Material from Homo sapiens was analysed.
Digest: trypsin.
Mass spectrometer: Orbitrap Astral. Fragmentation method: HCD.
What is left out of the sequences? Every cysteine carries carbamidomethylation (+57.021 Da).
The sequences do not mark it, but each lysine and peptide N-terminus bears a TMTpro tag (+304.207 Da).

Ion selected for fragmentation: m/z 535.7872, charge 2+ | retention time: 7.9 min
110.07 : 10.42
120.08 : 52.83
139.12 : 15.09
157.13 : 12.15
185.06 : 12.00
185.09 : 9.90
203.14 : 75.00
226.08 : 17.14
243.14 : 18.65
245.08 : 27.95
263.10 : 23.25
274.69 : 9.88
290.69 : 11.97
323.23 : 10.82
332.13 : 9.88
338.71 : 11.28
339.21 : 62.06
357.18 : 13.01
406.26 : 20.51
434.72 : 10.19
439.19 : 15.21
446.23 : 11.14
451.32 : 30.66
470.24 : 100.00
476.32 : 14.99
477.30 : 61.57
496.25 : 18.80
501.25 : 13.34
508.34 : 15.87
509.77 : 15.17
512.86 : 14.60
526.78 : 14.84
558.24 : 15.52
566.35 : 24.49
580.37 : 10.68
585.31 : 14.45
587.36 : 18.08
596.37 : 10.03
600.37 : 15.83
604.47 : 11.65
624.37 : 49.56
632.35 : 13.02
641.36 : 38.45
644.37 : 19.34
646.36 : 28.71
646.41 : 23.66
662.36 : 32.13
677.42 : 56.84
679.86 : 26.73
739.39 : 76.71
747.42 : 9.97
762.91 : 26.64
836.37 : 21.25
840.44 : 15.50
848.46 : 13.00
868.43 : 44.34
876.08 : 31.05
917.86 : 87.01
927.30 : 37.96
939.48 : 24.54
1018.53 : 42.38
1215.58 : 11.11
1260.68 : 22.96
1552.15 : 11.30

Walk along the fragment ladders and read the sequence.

The precursor is at m/z 535.7872, its charge is 2+, and its neutral mass is 1069.560 Da.

The b series is read from the N-terminus and starts from a proton (1.007):
b1 406.26: +405.25 = T with the terminal +304.21
b2 477.30: +71.04 = A
b3 624.37: +147.07 = F
b4 739.39: +115.02 = D
b5 868.43: +129.04 = E
b6 939.48: +71.05 = A
Subtracting water and the last b ion from MH+: 113.08 = L/I

Peptide matched to the spectrum: TAFDEAI, computed mass 1069.562 Da. Telling L from I takes more than these masses.

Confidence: 98%
Matched peaks:
ion	m/z
y2	203.14
b1	406.26
b2	477.30
b3	624.37
b4	739.39
b5	868.43
b6	939.48
a3	596.37
a5	840.44
parent-18(2+)	526.78
immonium F	120.08